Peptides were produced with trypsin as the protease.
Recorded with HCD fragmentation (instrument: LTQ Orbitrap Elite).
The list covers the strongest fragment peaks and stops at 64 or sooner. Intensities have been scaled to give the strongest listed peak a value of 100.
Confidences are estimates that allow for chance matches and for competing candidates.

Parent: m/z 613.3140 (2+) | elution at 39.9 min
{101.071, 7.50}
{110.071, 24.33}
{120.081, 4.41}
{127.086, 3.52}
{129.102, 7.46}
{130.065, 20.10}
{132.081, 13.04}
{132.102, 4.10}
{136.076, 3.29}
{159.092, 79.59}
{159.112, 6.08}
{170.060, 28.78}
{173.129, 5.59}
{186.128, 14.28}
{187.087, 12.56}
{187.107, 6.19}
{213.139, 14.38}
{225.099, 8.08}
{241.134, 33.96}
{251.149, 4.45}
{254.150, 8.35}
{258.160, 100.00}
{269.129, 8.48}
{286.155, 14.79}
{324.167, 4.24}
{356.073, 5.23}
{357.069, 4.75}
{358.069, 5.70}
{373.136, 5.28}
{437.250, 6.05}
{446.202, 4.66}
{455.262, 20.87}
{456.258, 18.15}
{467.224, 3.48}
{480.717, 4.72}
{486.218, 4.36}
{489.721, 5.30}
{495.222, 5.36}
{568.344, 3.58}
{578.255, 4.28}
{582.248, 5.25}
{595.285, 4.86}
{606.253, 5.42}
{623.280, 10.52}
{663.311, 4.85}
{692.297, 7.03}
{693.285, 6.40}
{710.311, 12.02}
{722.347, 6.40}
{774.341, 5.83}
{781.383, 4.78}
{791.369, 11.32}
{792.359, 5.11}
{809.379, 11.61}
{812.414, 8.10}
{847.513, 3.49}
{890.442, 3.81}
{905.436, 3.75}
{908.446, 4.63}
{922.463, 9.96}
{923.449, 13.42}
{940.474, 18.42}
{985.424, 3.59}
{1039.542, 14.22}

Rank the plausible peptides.
WVQDELHSVL
How sure: 0.99

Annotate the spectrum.
101.07 immonium Q
110.07 immonium H
132.10 y1
159.09 immonium W
159.11 SV-28 internal
187.11 SV internal
225.10 HS internal
251.15 LH internal
258.16 a2
286.16 b2
324.17 HSV internal
373.14 QDE internal
437.25 y4-18
446.20 b7-17^2
455.26 y4
467.22 ELHS internal
486.22 QDEL internal
489.72 b8-17^2
495.22 DELH internal
568.34 y5
812.41 y7
922.46 y8-18
923.45 y8-17
940.47 y8
1039.54 y9

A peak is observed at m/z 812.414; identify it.
That's y7 at m/z 812.414, in other words the last 7 residues (DELHSVL), charge 1+.

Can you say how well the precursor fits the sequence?
That is an error of -0.4 ppm, since the calculated m/z is 613.3142.

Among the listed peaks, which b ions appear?
b2.